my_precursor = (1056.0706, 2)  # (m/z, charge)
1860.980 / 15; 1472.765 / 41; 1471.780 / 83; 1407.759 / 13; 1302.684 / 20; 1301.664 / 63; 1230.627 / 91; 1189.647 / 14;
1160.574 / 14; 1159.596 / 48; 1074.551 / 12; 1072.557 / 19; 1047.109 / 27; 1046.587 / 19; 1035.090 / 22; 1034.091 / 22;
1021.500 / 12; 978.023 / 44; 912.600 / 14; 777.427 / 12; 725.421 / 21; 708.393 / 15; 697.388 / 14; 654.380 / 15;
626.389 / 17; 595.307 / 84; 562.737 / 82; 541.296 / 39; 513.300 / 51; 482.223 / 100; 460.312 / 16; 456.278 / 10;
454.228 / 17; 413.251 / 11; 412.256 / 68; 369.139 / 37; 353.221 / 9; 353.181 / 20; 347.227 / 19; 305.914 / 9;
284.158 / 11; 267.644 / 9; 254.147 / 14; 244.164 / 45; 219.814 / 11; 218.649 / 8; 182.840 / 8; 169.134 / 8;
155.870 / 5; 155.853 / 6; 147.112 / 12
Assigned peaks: y1 +K = 147.11, y2 +P = 244.16, y4 +PA = 412.26, y5 +T = 513.30, y6 +I = 626.39, y11 = 1072.56, y12 +S = 1159.60, y13 +A = 1230.63, y14 +A = 1301.66, y16 +GL = 1471.78, y21++ = 978.02, b2 +[Carbamyl]-LP = 254.15, b3 +V = 353.22, b7 = 697.39, int PVS = 284.16, int PVSSLG = 541.30
Proposed sequence: [Carbamyl]-LPVSSLGLAASTNGSSITPAPK (99%)
Formula: C91H155N25O32; Calculated monoisotopic mass: 2110.1270 Da; Matched intensity: 45%; Backbone bonds with an ion: 14 of 21; Species: Homo sapiens

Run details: Source organism: Homo sapiens. Proteolysis was carried out with trypsin. Precursor fragmentation: HCD.